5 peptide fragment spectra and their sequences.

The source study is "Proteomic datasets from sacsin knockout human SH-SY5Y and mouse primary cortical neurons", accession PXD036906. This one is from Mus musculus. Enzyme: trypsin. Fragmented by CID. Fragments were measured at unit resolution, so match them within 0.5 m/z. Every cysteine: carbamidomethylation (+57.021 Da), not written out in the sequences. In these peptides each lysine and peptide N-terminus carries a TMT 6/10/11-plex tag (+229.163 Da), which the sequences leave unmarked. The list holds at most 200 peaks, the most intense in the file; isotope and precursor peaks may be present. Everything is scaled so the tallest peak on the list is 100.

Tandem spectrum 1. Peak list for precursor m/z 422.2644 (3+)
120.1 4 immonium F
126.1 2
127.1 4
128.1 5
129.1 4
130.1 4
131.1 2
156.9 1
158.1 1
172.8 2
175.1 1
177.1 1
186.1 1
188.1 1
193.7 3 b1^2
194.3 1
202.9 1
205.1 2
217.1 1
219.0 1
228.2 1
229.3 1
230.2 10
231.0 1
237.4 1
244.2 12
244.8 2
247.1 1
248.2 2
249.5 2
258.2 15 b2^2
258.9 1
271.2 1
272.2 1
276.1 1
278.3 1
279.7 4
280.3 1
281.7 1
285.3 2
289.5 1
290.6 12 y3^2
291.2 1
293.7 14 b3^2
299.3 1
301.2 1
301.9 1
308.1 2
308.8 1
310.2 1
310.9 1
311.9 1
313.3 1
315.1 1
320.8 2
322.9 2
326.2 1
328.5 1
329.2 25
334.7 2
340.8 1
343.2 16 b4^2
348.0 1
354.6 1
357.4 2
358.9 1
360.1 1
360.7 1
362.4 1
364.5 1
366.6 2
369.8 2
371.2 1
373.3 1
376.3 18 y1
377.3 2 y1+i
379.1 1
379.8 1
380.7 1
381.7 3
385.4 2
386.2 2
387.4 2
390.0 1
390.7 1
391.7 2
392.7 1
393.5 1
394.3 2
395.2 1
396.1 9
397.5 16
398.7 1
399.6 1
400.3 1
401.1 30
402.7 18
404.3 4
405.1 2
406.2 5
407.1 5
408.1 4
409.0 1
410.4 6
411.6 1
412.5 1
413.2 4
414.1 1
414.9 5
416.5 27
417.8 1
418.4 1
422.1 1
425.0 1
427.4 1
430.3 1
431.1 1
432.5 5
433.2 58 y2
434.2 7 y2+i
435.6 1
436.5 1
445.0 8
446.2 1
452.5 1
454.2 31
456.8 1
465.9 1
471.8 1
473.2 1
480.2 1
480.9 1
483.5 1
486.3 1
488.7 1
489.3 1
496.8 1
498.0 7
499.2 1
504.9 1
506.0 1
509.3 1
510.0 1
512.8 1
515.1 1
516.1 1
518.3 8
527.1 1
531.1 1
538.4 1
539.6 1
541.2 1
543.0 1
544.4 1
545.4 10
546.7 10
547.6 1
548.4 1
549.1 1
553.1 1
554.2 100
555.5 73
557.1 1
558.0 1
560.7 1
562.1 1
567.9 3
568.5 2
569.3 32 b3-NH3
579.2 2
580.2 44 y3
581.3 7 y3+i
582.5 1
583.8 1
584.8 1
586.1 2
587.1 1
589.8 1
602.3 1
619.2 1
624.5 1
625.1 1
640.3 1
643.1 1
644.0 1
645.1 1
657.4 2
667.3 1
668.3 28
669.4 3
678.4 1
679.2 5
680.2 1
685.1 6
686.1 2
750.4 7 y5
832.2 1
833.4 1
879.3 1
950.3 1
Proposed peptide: REAVFGK (confidence 0.99)
Matched intensity: 27%

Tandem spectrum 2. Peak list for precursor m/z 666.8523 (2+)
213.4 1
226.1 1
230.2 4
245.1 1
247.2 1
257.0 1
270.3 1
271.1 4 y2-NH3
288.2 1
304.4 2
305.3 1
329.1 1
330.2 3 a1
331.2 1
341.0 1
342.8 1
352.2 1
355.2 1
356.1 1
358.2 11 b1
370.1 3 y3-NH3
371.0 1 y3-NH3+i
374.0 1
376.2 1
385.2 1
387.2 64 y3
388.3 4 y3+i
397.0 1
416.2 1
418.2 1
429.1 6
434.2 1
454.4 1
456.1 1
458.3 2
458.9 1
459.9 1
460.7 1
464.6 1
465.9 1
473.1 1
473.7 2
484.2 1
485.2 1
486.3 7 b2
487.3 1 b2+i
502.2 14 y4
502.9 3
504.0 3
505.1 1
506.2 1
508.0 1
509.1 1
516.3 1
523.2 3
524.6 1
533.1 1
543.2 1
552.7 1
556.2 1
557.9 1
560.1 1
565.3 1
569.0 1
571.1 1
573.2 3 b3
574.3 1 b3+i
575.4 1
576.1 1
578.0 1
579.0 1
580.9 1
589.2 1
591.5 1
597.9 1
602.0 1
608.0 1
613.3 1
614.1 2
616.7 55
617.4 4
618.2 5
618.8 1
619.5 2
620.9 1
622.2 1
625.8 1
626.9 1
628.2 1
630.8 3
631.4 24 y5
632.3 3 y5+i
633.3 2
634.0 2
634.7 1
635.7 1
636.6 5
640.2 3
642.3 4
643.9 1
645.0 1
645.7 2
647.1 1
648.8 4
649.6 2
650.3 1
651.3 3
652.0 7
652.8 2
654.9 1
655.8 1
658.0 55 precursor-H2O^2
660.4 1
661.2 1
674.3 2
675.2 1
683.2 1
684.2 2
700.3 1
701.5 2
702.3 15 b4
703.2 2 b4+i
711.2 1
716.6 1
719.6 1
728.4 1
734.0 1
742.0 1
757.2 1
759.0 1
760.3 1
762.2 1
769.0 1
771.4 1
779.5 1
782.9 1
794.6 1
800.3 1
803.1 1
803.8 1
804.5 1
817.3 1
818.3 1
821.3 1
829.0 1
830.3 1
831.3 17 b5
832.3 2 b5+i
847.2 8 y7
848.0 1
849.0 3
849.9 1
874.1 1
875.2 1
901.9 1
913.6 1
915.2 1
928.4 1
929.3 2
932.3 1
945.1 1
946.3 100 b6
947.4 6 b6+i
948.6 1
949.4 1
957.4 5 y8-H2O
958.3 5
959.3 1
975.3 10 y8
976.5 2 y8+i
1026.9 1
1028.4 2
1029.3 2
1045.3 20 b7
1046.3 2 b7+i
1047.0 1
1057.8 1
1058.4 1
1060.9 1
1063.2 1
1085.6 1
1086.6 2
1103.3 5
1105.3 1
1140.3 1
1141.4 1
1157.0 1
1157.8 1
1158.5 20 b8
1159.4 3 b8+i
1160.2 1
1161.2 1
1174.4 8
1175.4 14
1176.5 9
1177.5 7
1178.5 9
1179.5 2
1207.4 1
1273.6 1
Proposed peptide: QQSEEDVLR (confidence 0.99)
Matched intensity: 58%

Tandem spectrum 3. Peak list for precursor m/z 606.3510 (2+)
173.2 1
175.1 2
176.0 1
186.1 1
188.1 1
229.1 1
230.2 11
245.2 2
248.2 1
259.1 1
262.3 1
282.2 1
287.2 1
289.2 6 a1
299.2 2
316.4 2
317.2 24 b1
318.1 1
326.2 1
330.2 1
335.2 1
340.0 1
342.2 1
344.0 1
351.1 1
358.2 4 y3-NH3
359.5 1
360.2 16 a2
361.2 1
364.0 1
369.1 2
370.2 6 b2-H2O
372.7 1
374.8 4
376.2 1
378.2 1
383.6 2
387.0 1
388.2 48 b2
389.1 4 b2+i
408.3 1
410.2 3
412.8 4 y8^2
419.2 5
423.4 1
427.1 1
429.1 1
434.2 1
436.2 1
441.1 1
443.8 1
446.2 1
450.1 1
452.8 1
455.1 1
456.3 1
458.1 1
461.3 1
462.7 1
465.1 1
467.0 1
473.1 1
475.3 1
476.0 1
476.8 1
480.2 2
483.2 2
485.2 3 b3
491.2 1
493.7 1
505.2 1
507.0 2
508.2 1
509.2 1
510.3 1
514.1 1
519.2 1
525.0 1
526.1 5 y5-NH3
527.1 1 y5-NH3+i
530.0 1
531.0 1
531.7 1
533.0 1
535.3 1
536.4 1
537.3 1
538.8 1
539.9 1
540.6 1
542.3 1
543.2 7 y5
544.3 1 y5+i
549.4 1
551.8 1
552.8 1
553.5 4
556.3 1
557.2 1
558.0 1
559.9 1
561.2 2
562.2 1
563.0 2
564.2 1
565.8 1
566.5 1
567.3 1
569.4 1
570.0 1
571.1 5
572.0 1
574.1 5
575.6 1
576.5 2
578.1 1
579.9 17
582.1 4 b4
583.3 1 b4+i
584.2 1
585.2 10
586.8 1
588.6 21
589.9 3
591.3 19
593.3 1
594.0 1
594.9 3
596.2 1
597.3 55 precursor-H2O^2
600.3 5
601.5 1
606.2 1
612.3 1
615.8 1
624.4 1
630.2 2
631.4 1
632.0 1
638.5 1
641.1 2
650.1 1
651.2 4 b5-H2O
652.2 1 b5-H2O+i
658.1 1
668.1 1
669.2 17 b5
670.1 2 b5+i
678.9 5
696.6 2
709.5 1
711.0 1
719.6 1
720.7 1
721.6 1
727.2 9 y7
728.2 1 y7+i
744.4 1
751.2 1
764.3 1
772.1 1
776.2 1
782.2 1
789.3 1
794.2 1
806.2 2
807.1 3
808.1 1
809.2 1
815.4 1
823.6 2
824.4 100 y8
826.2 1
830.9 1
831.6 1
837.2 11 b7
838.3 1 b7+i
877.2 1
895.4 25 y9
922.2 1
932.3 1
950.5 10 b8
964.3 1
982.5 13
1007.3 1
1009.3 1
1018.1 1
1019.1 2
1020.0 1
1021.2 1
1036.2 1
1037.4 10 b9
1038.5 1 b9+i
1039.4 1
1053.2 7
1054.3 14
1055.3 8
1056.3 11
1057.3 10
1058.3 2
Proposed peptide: SAPPSPALSR (confidence 0.99)
Matched intensity: 55%

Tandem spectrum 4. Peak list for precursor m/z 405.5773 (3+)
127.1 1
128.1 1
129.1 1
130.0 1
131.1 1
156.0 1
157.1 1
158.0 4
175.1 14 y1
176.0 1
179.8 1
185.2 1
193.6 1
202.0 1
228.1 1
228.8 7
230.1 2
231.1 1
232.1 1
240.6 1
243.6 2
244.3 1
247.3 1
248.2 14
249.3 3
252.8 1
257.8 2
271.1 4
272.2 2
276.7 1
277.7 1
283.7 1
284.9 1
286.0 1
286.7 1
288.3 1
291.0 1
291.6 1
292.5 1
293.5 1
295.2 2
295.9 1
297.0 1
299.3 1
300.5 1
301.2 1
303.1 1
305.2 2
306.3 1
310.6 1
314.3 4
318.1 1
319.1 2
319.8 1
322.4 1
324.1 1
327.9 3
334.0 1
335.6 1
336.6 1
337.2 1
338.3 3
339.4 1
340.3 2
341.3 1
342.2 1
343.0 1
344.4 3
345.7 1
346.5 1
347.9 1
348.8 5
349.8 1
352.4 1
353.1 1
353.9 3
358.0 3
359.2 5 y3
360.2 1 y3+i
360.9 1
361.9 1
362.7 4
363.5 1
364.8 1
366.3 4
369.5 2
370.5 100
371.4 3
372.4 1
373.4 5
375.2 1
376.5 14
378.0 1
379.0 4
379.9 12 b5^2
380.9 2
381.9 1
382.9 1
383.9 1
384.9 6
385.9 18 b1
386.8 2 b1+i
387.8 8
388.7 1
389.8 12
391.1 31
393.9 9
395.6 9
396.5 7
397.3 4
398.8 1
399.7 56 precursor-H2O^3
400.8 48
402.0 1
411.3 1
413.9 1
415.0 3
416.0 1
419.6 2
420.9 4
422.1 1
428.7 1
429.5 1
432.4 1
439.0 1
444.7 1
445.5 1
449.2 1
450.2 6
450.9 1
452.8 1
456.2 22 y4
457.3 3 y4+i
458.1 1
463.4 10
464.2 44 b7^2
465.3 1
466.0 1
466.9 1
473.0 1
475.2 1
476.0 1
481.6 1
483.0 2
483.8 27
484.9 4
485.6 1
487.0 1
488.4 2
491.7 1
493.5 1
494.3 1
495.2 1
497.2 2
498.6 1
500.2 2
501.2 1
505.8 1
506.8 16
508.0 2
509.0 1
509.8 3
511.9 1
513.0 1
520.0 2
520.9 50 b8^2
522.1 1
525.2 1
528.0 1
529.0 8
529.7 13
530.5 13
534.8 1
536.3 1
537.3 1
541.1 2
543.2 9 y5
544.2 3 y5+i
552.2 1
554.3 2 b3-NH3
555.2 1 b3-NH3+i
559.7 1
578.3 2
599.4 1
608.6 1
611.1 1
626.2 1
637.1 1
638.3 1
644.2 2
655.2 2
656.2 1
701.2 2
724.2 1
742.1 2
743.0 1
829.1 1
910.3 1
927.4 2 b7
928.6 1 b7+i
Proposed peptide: RQGTSPALR (confidence 0.99)
Matched intensity: 30%

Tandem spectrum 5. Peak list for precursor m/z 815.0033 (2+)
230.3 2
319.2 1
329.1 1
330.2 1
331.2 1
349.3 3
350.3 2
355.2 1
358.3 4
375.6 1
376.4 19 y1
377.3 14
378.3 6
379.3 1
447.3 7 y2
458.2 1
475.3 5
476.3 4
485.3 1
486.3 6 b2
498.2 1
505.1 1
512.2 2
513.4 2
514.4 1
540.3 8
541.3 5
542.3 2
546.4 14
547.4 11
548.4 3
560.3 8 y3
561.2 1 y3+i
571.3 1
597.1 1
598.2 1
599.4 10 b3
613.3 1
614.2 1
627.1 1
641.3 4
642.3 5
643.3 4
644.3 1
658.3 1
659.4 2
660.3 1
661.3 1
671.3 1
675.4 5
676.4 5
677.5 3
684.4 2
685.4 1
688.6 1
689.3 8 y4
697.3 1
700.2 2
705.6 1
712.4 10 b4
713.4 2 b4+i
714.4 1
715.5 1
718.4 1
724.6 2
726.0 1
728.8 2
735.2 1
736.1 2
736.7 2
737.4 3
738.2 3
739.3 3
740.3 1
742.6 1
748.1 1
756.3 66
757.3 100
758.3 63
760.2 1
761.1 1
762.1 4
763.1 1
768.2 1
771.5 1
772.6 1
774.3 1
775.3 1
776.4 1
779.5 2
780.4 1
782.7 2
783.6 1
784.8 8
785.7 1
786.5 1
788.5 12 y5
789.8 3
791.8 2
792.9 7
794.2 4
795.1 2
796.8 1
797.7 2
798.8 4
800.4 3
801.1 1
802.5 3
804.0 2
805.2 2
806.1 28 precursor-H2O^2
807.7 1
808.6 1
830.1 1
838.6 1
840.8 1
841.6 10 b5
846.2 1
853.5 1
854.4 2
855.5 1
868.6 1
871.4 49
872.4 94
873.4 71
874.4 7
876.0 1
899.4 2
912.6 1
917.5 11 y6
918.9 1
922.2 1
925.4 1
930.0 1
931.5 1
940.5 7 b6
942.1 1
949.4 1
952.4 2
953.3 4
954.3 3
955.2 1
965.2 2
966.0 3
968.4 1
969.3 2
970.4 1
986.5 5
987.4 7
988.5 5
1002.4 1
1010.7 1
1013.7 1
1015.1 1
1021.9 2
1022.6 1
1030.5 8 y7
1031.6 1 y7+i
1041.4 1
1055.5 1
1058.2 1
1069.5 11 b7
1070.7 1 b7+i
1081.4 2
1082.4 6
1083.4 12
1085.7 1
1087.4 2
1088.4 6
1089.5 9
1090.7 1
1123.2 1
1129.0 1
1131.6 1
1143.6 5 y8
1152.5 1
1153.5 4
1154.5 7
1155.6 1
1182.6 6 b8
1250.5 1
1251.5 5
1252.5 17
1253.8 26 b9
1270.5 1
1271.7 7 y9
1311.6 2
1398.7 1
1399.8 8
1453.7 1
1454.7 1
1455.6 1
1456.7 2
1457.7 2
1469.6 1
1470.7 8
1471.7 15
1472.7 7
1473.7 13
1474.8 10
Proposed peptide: QQLIEVEIAK (confidence 0.99)
Matched intensity: 18%